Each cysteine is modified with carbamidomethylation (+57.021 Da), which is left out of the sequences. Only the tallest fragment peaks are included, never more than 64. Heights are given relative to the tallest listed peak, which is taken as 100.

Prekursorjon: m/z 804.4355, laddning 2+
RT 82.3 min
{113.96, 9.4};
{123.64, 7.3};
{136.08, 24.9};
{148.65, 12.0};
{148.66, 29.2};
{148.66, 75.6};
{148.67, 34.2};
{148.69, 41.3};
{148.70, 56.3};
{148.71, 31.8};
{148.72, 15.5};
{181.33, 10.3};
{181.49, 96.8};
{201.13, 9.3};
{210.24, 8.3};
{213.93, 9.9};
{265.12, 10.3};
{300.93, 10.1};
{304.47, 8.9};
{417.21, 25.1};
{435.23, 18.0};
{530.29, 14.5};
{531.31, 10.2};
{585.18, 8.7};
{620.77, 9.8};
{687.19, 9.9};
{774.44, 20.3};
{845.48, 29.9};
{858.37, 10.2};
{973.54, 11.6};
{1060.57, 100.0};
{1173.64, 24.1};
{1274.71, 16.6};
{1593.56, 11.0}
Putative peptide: GIYTISQATAAGDVIK - strong
Molecular formula: C71H118N18O24; Calculated mass: 1606.8566 Da; Precursor error: -0.1 ppm; Share of listed intensity explained: 36%; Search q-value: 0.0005; Observed mass: 1606.856 Da; Peptide ends: one end was not made by the enzyme; Residues whose order the peaks leave open: G1-Y3, T9-A11, G12-K16
Identified fragments: 1060.57 (y11) | 845.48 (y9) | 417.21 (b4-H2O) | 136.08 (immonium Y) | 1173.64 (y12) | 774.44 (y8) | 435.23 (b4) | 1274.71 (y13) | 530.29 (b5-H2O) | 973.54 (y10) | 531.31 (y5)

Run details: Organism of origin: Homo sapiens. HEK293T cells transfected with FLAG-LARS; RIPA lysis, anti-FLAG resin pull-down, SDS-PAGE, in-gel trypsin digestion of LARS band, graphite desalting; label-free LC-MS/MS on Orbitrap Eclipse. Experimental condition: strain: HEK293T; material: cells; genotype: overexpression of FLAG-tagged LARS; extract: anti-FLAG affinity purification, in-gel digest of LARS band. Proteolysis: trypsin. The mass spectrometer used for acquisition was Orbitrap Eclipse.